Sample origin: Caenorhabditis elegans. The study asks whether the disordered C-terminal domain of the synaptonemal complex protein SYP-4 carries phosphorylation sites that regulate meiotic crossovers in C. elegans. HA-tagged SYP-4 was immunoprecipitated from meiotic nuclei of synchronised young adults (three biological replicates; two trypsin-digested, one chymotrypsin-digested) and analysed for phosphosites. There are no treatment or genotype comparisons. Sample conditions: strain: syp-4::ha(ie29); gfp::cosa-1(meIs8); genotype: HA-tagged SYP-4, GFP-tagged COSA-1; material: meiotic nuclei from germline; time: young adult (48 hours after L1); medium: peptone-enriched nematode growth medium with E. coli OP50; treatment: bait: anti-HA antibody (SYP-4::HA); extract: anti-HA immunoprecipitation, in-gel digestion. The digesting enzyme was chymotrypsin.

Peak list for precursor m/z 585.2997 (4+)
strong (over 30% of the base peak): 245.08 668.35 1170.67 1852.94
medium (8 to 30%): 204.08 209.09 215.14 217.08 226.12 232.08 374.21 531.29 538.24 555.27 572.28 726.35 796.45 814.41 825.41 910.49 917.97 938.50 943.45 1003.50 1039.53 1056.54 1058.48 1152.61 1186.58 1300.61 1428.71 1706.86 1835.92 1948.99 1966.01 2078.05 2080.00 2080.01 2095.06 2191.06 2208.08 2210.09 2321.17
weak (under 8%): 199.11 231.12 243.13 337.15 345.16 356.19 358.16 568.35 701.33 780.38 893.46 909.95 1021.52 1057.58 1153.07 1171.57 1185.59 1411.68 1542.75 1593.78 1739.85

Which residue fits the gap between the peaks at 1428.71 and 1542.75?
A difference of 114.04 is observed; it matches asparagine (N), residue mass 114.04.

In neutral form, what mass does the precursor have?
In daltons, 2337.170, from (m/z − 1.00728) × 4.

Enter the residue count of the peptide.
It has 19 residues.

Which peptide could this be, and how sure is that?
KDELEQTRADLENKHRENL
Assignment confidence: high, 99%
Lower-ranked matches: nothing close

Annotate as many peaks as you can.
215.14 is int(EL-CO) | 217.08 is int(DE-CO) | 226.12 is b2-H2O | 243.13 is int(EL) | 245.08 is int(DE) | 358.16 is y3-NH3 | 531.29 is y4 | 668.35 is y5 | 796.45 is y6 | 893.46 is y7-NH3 | 910.49 is y7 | 917.97 is y15-H2O 2+ | 1021.52 is y8-H2O | 1039.53 is y8 | 1152.61 is y9 | 1186.58 is b10 | 1411.68 is b12-NH3 | 1428.71 is b12 | 1542.75 is b13 | 1706.86 is y14-NH3 | 1835.92 is y15-NH3 | 1852.94 is y15 | 1948.99 is y16-NH3 | 1966.01 is y16 | 2078.05 is y17-NH3 | 2095.06 is y17 | 2210.09 is y18

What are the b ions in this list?
b10, b12 and b13.